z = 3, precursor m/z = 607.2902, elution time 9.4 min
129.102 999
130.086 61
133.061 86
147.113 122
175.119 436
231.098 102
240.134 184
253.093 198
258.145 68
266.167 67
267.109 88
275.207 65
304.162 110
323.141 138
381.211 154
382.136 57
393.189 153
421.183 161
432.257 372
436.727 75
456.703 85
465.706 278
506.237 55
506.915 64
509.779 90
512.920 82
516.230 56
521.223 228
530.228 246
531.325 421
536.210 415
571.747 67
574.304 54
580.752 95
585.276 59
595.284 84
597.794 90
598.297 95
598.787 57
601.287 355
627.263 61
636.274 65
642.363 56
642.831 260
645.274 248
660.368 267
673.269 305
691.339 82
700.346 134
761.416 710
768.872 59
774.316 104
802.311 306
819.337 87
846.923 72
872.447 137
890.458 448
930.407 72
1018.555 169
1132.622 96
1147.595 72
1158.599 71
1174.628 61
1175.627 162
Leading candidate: [Gln->pyro-Glu]-QATHDHEKETEVKER
Probability correct: 99%
Modified residues: cyclisation to pyroglutamate on the N-terminus | Calculated mass: 1818.8497 Da | Error: -0.5 ppm | Explained intensity: 76% | Backbone bonds with an ion: 12 of 14 | Protein match: High mobility group protein 20A (HMG20A, Q9NP66) | Location: 199-213 | Observed mass: 1818.849 Da
Labelled peaks: y1 (175.119), internal-ET (231.098), internal-EK-H2O (240.134), internal-HD (253.093), internal-EK (258.145), y4++ (266.167), internal-HE (267.109), y2 (304.162), y6++ (381.211), internal-DHE (382.136), a4 (393.189), b4 (421.183), y3 (432.257), y7-H2O++ (436.727), b8-H2O++ (456.703), b8++ (465.706), y8++ (509.779), y12+++ (512.920), b9-H2O++ (521.223), b9++ (530.228), y4 (531.325), b5 (536.210), b10-H2O++ (571.747), y9++ (574.304), b10++ (580.752), p-H2O+++ (601.287), b11-H2O++ (636.274), y5-H2O (642.363), y10++ (642.831), b11++ (645.274), y5 (660.368), b6 (673.269), y11-H2O++ (691.339), y11++ (700.346), y6 (761.416), y12++ (768.872), a7 (774.316), b7 (802.311), y7-H2O (872.447), y7 (890.458), b8 (930.407), y8 (1018.555), y9 (1147.595)

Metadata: The specimen is from Homo sapiens. Sample conditions: clinical group: histologically normal; time: adult; material: natural killer cells; extract: basic reversed-phase peptide fractionation; method: basic reversed-phase fractionation, LTQ Orbitrap Elite; fraction: 07. Protease for the digest: trypsin. The fragmentation method was HCD.